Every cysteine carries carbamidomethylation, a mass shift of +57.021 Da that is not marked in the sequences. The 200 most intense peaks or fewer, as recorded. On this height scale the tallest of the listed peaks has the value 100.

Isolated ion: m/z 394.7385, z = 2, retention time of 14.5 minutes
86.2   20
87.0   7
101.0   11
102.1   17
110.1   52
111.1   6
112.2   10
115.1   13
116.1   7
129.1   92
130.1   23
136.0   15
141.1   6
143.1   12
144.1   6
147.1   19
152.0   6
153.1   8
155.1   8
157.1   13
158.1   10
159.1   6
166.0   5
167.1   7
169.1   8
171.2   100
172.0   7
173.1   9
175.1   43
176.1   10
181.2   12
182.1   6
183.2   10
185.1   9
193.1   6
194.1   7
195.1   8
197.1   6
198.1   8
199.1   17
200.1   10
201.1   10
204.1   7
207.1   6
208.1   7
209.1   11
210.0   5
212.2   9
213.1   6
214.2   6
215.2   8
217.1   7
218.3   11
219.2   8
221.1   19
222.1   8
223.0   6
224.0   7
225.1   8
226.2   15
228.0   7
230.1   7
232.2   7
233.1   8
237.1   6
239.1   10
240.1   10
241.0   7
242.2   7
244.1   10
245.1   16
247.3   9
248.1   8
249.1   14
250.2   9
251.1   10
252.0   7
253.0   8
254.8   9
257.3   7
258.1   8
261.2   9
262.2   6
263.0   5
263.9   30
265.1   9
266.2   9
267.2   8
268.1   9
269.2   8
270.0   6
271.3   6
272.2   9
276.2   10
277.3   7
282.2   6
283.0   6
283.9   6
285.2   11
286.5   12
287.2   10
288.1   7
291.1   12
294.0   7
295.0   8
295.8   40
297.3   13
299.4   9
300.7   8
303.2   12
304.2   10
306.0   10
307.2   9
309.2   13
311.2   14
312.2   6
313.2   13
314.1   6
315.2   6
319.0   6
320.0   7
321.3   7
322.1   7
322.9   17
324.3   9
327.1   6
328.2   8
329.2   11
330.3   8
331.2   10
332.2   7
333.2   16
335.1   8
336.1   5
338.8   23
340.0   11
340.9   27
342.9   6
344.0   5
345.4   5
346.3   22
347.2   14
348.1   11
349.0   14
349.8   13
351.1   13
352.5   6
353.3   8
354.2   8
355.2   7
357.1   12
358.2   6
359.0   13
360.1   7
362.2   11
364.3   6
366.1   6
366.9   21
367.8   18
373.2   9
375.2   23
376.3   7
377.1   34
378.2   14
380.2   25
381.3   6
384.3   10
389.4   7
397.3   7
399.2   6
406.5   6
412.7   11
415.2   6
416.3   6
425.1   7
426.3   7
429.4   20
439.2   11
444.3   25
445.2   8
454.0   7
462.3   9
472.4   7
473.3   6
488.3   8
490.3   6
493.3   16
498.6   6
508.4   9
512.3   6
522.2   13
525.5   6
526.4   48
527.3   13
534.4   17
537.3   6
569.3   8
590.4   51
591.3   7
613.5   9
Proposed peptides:
1. VVPM[Oxidation]KAK - 95%
Modifications: oxidation on M4 | Chemical formula: C35H65N9O9S | Cleavages seen: 4 of 6 | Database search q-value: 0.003 | From protein: Nucleolin (Ncl, P09405) | Position in protein: 231-237 | Observed mass: 787.462 Da | Residues the ladder does not order: K5-A6
Peaks accounted for: 171.2 a2+; 129.1 y1-H2O+; 590.4 y5+; 295.8 y5++; 346.3 y3+; 147.1 y1+; 199.1 b2+; 493.3 y4+; 591.3 y5+ isotope

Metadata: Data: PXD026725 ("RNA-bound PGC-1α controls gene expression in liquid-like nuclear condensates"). The specimen is from Mus musculus. The digest was prepared with trypsin. Fragment tolerance: 0.5 m/z.